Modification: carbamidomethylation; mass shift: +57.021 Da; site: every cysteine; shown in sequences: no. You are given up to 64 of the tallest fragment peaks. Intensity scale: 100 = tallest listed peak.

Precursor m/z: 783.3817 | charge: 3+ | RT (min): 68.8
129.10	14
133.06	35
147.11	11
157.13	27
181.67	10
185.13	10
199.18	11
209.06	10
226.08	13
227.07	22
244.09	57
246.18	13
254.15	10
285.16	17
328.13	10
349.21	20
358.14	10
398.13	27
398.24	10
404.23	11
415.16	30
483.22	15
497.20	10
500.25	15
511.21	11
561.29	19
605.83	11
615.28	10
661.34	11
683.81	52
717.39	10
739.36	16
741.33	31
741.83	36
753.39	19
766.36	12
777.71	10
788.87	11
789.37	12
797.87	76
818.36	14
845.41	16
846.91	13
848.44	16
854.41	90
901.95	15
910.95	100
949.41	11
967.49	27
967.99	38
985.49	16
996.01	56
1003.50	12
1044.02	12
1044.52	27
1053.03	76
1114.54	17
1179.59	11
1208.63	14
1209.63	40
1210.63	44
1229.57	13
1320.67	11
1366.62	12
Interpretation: DQNGLLILDHDEHMRPDTTK
Est. probability: 99%
Monoisotopic mass: 2347.1227 Da | Share of listed intensity explained: 71% | Bonds covered: 16 of 19 | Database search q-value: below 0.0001 | Taxon: Mycobacterium tuberculosis | Precursor neutral mass: 2347.123 Da | Order taken from the database: D1-Q2, P16-D17
Explained peaks:
  910.95 y15++
  854.41 y14++
  797.87 y13++
  1053.03 y18++
  244.09 b2+
  996.01 y17++
  683.81 y11++
  967.99 y16++ 13C
  741.83 y12++ 13C
  741.33 y12++
  415.16 b4+
  967.49 y16++
  398.13 b4-NH3+
  1044.52 y18-NH3++
  227.07 b2-NH3+
  349.21 y3+
  561.29 y5+
  285.16 internal-NGL
  1114.54 y9+
  845.41 y14-H2O++
  985.49 y8+
  848.44 y7+
  901.95 y15-H2O++
  129.10 y1-H2O+
  226.08 b2-H2O+
  1229.57 y10+
  1366.62 y11+
  1044.02 y18-H2O++
  789.37 y13-H2O++ 13C
  147.11 y1+
  788.87 y13-H2O++
  511.21 b5-NH3+
  777.71 parent-NH3+++
  398.24 internal-NGLL
  358.14 b3+
  615.28 y10++
  717.39 y6+

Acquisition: The analysed material came from Mycobacterium tuberculosis H37Rv. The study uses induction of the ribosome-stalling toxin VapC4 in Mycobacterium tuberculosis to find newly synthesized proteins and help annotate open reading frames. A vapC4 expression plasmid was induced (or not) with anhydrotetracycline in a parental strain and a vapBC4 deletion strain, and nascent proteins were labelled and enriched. Peptides were produced with trypsin as the protease. Mass spectrometer: Orbitrap Eclipse.